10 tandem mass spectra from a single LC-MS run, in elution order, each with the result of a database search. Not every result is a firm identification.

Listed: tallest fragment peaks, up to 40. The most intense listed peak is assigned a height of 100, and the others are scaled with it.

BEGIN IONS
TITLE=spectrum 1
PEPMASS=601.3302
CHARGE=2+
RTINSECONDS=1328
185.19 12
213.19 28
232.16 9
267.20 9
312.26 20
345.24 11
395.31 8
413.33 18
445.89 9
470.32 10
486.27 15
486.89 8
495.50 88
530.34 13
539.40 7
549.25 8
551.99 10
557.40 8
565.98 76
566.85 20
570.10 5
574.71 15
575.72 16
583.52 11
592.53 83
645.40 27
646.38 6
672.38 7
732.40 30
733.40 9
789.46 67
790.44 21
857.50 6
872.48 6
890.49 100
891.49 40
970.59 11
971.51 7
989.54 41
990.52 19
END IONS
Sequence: VLVTGSN[+0.9840]GQLGR (firm, 99%)
Assignments: y2 at 232.16, y3 at 345.24, y5 at 530.34, y6 at 645.40, y7 at 732.40, y8 at 789.46, y9 at 890.49, y9++ at 445.89, y10 at 989.54, y10++ at 495.50, y11++ at 551.99, b2 at 213.19, b3 at 312.26, b4 at 413.33, b5 at 470.32, b6 at 557.40, b7 at 672.38, b9 at 857.50, b10 at 970.59, y9-H2O at 872.48, b4-H2O at 395.31, b6-H2O at 539.40, a2 at 185.19, precursor-H2O++ at 592.53, y6 isotope at 646.38, y7 isotope at 733.40, y8 isotope at 790.44, y9 isotope at 891.49, y10 isotope at 990.52

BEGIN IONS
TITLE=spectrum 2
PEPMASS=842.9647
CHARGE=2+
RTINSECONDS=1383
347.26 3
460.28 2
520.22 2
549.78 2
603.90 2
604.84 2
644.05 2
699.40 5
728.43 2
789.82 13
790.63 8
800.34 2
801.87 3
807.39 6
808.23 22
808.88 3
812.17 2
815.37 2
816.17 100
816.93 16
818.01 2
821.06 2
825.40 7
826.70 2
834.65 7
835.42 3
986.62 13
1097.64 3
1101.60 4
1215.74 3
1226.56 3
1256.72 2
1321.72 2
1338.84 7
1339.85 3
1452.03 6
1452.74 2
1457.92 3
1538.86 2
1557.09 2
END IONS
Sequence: KVLENN[+0.9840]GGGNIQIISK (firm, 98%)
Assignments: y3 at 347.26, y4 at 460.28, y10 at 986.62, y11 at 1101.60, y12 at 1215.74, y14 at 1457.92, b6 at 699.40, b11 at 1097.64, b13 at 1338.84, b14 at 1452.03, b13-NH3 at 1321.72, a7 at 728.43, b13 isotope at 1339.85

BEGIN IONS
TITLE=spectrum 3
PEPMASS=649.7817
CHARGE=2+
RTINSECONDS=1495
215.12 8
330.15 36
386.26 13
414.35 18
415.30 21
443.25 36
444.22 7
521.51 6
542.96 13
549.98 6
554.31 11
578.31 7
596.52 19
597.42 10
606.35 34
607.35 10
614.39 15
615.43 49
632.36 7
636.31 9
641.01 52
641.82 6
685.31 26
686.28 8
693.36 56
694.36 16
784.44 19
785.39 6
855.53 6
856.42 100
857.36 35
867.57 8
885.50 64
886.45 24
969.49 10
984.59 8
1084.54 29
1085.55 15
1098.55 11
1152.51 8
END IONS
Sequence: DVDIYGN[+0.9840]NEMK (fair, 65%); else DVDIYGNN[+0.9840]EMK (speculative, 35%)
The peaks do not settle the modification site.
Assignments for the leading candidate: y5 at 636.31, y6 at 693.36, y7 at 856.42, y8 at 969.49, y9 at 1084.54, y9++ at 542.96, b2 at 215.12, b3 at 330.15, b4 at 443.25, b5 at 606.35, b10 at 1152.51, a4 at 415.30, a5 at 578.31, precursor-H2O++ at 641.01, b4 isotope at 444.22, b5 isotope at 607.35, y6 isotope at 694.36, y7 isotope at 857.36, y9 isotope at 1085.55

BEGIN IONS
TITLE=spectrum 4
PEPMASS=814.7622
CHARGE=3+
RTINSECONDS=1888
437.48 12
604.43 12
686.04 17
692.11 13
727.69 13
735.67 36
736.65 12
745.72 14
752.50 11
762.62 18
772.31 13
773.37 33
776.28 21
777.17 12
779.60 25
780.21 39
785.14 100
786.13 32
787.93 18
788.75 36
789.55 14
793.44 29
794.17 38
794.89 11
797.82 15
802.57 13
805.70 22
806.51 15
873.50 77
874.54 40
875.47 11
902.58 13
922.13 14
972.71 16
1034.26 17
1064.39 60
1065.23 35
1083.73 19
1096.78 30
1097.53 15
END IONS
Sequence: DAKPLLFLGHYDVVPTAPGSESK picked at isotope +1 (good, 90%)
Assignments: y6 at 604.43, y8 at 776.28, y9 at 873.50, y9++ at 437.48, y10 at 972.71, y15++ at 772.31, y17++ at 902.58, y20++ at 1064.39, y21+++ at 752.50, b12++ at 686.04, b13++ at 735.67, b14++ at 785.14, y8 isotope at 777.17, y9 isotope at 874.54

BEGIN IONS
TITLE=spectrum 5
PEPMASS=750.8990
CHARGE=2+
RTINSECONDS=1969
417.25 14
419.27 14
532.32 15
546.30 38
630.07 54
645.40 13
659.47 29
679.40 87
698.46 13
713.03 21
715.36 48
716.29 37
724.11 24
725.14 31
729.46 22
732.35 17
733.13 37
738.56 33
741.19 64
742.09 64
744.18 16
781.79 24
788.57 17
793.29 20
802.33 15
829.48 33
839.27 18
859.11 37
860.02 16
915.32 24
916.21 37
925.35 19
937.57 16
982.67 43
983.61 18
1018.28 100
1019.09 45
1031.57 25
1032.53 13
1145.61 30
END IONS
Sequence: EILNN[+0.9840]SGLIEELR (good, 90%); else EILN[+0.9840]NSGLIEELR (speculative, 5%)
The peaks do not settle the modification site.
Assignments for the leading candidate: y3 at 417.25, y4 at 546.30, y5 at 659.47, y7 at 829.48, y9 at 1031.57, y10 at 1145.61, y11++ at 630.07, b7 at 729.46, b9-H2O at 937.57, y9 isotope at 1032.53

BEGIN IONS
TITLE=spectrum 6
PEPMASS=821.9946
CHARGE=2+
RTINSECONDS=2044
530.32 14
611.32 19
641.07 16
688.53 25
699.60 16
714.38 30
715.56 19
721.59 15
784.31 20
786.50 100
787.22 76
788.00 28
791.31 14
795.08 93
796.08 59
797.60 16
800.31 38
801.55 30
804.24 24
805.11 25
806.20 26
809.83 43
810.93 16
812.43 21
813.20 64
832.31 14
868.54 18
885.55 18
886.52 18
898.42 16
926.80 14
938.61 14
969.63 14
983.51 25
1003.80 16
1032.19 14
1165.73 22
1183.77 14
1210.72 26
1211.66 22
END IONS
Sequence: ILTIETSGIAIAAVAAK picked at isotope +1 (speculative, 35%)
Assignments: y6 at 530.32, y8 at 714.38, b12 at 1183.77, b12-H2O at 1165.73, precursor-H2O++ at 812.43

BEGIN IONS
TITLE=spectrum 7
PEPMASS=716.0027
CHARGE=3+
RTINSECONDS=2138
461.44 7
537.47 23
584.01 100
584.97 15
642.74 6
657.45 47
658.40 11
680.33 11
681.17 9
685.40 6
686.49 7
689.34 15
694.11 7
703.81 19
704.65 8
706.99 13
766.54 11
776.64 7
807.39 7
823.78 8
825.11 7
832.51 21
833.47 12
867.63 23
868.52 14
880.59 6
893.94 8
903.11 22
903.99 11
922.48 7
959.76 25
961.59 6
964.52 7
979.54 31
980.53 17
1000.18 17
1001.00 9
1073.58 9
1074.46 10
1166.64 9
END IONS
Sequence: GAVLASDAFFPFDDC[+57.0215]ATAAAK picked at isotope +1 (firm, 99%)
Assignments: y5 at 461.44, y9 at 922.48, y11 at 1166.64, y11++ at 584.01, y12++ at 657.45, y14++ at 766.54, y15++ at 823.78, y16++ at 867.63, y17++ at 903.11, y18++ at 959.76, b8 at 685.40, b9 at 832.51, b10 at 979.54, b19++ at 964.52, b10-H2O at 961.59, b20++ or y19-H2O++ at 1000.18, b9 isotope at 833.47, b10 isotope at 980.53

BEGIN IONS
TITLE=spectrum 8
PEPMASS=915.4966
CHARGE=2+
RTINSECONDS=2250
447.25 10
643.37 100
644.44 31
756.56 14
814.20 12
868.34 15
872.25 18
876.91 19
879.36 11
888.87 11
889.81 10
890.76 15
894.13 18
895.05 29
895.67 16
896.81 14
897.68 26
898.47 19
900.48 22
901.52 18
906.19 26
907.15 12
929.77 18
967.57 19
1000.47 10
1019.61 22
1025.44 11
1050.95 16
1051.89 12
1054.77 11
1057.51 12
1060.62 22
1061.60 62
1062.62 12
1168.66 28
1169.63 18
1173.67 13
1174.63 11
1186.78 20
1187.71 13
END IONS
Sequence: TTILNLLC[+57.0215]GSLPVDQGK picked at isotope +1 (good, 90%)
Assignments: y4 at 447.25, y6 at 643.37, y7 at 756.56, y9 at 900.48, y10 at 1060.62, y11 at 1173.67, y15++ at 814.20, b8 at 929.77, b11 at 1186.78, b11-H2O at 1168.66, precursor-H2O++ at 906.19, y6 isotope at 644.44, b11-H2O isotope at 1169.63, y11 isotope at 1174.63, b11 isotope at 1187.71

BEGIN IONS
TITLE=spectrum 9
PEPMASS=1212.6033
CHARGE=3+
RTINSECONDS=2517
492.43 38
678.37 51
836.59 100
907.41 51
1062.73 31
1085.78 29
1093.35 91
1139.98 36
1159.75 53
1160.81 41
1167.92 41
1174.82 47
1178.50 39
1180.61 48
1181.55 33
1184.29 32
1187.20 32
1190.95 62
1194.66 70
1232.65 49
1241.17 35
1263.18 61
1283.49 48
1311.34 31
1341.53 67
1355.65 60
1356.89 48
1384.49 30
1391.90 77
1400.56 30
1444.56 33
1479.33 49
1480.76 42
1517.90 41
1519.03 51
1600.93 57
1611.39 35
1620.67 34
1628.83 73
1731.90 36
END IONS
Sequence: GQAHIQSSFNNTIVTITDTAGNALSWASAGELGFR picked at isotope +1 (good, 90%)
Assignments: y4 at 492.43, y6 at 678.37, y8 at 836.59, y9 at 907.41, y10 at 1093.35, y11 at 1180.61, y25++ at 1283.49, b27++ at 1400.56, b29++ at 1479.33, b32++ at 1628.83, y11 isotope at 1181.55

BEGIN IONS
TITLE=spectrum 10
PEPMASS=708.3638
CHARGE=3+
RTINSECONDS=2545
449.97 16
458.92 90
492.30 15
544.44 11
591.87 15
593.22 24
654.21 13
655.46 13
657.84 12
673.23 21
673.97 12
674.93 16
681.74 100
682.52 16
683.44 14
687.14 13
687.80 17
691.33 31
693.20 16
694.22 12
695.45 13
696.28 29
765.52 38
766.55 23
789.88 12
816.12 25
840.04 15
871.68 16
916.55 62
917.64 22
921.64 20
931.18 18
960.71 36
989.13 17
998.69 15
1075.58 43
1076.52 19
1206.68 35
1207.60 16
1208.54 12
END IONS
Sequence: YVGEELVDGLMPLLTETSR picked at isotope +1 (good, 90%)
Assignments: y4 at 492.30, y5 at 593.22, y8 at 916.55, y8++ at 458.92, b6 at 691.33, b10 at 1075.58, b11 at 1206.68, b14++ at 765.52, b15++ at 816.12, b17++ at 931.18, y12-H2O++ at 657.84, y17-H2O++ at 921.64, b16-H2O++ at 871.68, y8 isotope at 917.64, b10 isotope at 1076.52, b11 isotope at 1207.60

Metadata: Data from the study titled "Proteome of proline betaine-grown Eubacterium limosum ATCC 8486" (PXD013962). The sample derives from Eubacterium limosum. The protease used was trypsin. Source instrument: Orbitrap Fusion. Low-resolution MS/MS; allow 0.5 m/z on fragment masses.